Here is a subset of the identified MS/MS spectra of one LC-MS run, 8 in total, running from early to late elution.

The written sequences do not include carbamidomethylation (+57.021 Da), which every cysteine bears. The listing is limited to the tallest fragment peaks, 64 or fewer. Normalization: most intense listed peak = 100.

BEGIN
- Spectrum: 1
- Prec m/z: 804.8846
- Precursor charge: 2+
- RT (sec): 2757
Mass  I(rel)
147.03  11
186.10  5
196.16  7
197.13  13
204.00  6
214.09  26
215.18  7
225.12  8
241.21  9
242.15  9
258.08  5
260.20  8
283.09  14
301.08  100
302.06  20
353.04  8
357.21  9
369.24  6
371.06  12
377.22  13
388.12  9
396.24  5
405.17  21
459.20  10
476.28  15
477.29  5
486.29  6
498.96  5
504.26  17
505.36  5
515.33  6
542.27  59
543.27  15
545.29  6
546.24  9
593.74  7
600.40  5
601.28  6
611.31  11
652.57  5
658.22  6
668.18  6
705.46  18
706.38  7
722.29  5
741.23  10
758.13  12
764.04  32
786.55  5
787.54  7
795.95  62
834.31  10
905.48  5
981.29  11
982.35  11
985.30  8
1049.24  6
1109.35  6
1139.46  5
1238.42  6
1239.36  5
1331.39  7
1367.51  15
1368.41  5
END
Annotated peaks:
parent-H2O 2+: 795.95
y5: 542.27
a2: 214.09
y6: 705.46
y5 isotope: 543.27
y11: 1367.51
b3: 371.06
b6-NH3: 758.13
y1: 147.03
y8: 981.29
y7: 834.31
y12 2+: 741.23
y3: 388.12
y9-H2O 2+: 546.24
y2: 260.20
b3-H2O: 353.04
b2-NH3: 225.12
y6 isotope: 706.38
b11-H2O: 1331.39
y9: 1109.35
b8-H2O: 1049.24
y10: 1238.42
y11 isotope: 1368.41
Assignment: QIEEQM[Oxidation]EYPGQIK
Assignment confidence: high
Species: Filifactor alocis

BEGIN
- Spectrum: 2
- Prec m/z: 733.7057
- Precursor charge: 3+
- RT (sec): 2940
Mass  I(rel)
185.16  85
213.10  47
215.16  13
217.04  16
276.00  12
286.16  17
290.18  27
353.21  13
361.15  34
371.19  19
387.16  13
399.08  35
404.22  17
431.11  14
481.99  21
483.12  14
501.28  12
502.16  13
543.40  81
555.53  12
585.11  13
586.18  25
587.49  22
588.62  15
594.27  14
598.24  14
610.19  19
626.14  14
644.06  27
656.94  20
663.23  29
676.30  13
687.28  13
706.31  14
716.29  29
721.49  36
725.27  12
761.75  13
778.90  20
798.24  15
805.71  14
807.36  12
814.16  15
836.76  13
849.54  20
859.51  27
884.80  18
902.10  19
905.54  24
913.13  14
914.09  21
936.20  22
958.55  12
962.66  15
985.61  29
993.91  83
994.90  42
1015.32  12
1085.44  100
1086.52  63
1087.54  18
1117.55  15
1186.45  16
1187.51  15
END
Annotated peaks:
y10: 1085.44
a2: 185.16
y19 2+: 993.91
y10 2+: 543.40
y10 isotope: 1086.52
b2: 213.10
y14 2+: 721.49
y19 3+: 663.23
y8: 859.51
b6 or y12 2+: 644.06
y18 2+: 914.09
y17 2+: 849.54
y3: 404.22
y11: 1186.45
y16 2+: 814.16
b19 2+: 962.66
y11 isotope: 1187.51
b8-NH3: 798.24
b6-H2O: 626.14
y11 2+: 594.27
b4: 502.16
y3-NH3: 387.16
y6: 687.28
y2: 276.00
Assignment: LVCEAANGPTTPEGDVALKEK
Assignment confidence: high
Species: Filifactor alocis

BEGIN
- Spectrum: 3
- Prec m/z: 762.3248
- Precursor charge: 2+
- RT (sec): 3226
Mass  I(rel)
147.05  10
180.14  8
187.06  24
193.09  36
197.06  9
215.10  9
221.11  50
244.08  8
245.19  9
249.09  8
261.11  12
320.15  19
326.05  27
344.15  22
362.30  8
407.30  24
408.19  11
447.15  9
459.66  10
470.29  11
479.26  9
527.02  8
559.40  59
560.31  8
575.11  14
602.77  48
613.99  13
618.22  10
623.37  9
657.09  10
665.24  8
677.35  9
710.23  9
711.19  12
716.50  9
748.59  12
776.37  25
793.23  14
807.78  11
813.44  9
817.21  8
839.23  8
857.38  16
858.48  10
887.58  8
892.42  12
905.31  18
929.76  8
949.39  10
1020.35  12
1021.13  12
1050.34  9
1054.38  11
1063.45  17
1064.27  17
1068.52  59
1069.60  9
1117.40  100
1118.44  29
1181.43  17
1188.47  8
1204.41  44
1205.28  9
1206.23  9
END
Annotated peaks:
y9: 1117.40
y9 2+: 559.40
b2: 221.11
y10 2+: 602.77
y10: 1204.41
a2: 193.09
y9 isotope: 1118.44
y3 or b4: 407.30
b3: 320.15
y7: 857.38
y8: 1020.35
y7 isotope: 858.48
y1: 147.05
y6: 710.23
y5: 623.37
y10 isotope: 1205.28
y7-H2O: 839.23
Assignment: GYVSPYM[Oxidation]STDMEK
Assignment confidence: high
Species: Filifactor alocis

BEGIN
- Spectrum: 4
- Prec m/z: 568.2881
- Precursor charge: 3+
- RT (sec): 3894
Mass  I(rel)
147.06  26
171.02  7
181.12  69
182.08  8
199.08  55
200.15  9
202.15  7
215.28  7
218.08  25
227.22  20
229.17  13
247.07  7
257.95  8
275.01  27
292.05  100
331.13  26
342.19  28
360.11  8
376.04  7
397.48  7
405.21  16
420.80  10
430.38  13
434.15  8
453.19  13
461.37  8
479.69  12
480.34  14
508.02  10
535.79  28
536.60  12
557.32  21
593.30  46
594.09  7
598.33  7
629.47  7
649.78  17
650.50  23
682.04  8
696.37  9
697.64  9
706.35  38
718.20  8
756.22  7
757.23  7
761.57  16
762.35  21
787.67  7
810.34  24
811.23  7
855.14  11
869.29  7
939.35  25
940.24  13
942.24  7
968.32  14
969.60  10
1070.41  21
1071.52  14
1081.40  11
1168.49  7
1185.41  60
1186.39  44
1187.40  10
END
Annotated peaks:
b2: 292.05
y10: 1185.41
y10 2+: 593.30
y10 isotope: 1186.39
y12 2+: 706.35
y9 2+: 535.79
b2-NH3: 275.01
y1: 147.06
y3: 331.13
y8: 939.35
y2: 218.08
y7: 810.34
y9: 1070.41
y11 2+: 649.78
b3: 405.21
y9 isotope: 1071.52
y8 isotope: 940.24
y6: 696.37
y8-H2O 2+: 461.37
y7 isotope: 811.23
y10-NH3: 1168.49
Assignment: YQLIDMENEHVLAK
Assignment confidence: high
Species: Filifactor alocis

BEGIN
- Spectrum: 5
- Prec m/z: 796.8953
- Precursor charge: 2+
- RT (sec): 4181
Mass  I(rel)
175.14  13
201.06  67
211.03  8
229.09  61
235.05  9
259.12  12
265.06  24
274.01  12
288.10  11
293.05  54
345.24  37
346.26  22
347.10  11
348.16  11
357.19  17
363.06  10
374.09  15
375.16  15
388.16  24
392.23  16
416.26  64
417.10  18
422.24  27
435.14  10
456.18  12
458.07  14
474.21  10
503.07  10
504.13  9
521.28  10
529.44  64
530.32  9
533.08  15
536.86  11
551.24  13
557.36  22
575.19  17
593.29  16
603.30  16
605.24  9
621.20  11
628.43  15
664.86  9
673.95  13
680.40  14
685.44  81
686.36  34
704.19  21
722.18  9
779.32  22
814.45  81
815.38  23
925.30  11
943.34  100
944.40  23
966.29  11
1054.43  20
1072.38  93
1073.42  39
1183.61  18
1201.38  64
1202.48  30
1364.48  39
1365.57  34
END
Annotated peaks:
y9: 943.34
y10: 1072.38
y8: 814.45
y7: 685.44
a2: 201.06
y5: 529.44
y4: 416.26
b2: 229.09
y12: 1364.48
y10 isotope: 1073.42
y3: 345.24
y12 isotope: 1365.57
y7 isotope: 686.36
y8 isotope: 815.38
y9 isotope: 944.40
b6: 779.32
y4 isotope: 417.10
y11-H2O: 1183.61
b3: 392.23
b3-H2O: 374.09
y6: 628.43
y1: 175.14
y2: 288.10
y10 2+: 536.86
b4: 521.28
y5 isotope: 530.32
b2-H2O: 211.03
Assignment: EVYEEEEGVIAGIR
Assignment confidence: high
Species: Filifactor alocis

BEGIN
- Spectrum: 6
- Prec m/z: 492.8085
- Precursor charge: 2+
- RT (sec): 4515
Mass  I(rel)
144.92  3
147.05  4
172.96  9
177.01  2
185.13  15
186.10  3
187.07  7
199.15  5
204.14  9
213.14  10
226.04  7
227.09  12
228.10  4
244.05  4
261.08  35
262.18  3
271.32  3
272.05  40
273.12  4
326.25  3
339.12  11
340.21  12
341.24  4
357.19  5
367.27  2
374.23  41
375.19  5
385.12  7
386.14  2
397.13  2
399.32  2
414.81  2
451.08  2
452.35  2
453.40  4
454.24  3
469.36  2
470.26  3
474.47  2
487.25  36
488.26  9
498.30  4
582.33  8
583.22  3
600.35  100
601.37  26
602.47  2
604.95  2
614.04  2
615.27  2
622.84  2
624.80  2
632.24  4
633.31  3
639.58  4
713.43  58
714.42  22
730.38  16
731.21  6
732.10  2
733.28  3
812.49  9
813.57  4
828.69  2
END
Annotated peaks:
y6: 600.35
y7: 713.43
y4: 374.23
b3: 272.05
y5: 487.25
y3: 261.08
y6 isotope: 601.37
y7 isotope: 714.42
y8: 812.49
b2: 172.96
y5 isotope: 488.26
y2: 204.14
y6-H2O: 582.33
b4: 385.12
y2-NH3: 187.07
y4 isotope: 375.19
y1: 147.05
y8 isotope: 813.57
b5: 498.30
y6-H2O isotope: 583.22
a2: 144.92
b4 isotope: 386.14
Assignment: GDVILLLGGK
Assignment confidence: high
Species: Filifactor alocis

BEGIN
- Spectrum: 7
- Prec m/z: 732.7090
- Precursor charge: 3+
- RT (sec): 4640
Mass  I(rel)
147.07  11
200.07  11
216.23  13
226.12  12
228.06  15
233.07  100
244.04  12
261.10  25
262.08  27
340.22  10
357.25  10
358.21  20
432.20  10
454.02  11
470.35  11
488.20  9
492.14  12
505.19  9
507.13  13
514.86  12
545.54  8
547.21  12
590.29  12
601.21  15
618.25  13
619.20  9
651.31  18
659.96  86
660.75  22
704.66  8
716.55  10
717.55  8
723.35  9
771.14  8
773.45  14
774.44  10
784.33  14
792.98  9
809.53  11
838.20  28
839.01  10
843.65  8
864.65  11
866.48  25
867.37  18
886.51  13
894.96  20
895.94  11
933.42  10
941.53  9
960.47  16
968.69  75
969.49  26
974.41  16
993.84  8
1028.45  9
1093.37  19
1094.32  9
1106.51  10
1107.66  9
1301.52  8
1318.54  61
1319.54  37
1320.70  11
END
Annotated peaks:
a2: 233.07
y11 2+: 659.96
y16 2+: 968.69
y11: 1318.54
y11 isotope: 1319.54
y14 2+: 838.20
b2: 261.10
y7: 866.48
y15 2+: 894.96
y9: 1093.37
y7 isotope: 867.37
b5: 651.31
y13 2+: 773.45
y4: 547.21
y1: 147.07
y6: 809.53
y12 2+: 716.55
y3: 432.20
y9 isotope: 1094.32
b4-NH3: 505.19
Assignment: FIFNENIPQNLGYVDREK
Assignment confidence: high
Species: Filifactor alocis

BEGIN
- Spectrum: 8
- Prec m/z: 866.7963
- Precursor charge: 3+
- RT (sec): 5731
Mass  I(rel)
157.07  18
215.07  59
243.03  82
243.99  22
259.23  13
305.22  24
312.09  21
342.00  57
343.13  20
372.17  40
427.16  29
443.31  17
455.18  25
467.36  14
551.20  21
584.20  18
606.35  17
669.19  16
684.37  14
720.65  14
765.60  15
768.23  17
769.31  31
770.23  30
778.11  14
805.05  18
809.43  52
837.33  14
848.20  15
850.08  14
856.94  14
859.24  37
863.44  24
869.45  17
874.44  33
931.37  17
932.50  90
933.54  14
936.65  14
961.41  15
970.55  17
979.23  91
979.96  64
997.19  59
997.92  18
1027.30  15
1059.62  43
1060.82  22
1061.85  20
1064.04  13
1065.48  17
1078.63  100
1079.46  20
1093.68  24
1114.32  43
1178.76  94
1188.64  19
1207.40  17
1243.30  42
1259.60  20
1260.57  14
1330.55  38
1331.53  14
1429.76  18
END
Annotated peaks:
y20 2+: 1078.63
y22 2+: 1178.76
y18 2+: 932.50
b2: 243.03
y19 2+: 997.19
a2: 215.07
y16 2+: 809.43
y10: 1059.62
y21 2+: 1114.32
y23 2+: 1243.30
b3: 372.17
y17 2+: 859.24
y8: 874.44
y3: 305.22
y10 isotope: 1060.82
y5: 551.20
y12: 1259.60
y11: 1188.64
y14: 1429.76
b5: 606.35
y12 isotope: 1260.57
y17-H2O 2+: 850.08
Assignment: IEEAYEFVSTVAAEGKPILFVGTK
Assignment confidence: high
Species: Filifactor alocis

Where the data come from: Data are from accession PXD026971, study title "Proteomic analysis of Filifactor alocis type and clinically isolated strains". Species: Filifactor alocis. Experimental condition: material: cells; medium: fastidious anaerobe agar; time: 3 days; extract: tryptic digest (PreOmics iST). Peptides were produced with trypsin as the protease. Measured on Orbitrap Fusion (HCD). The fragment scans are low resolution (about ±0.5 m/z).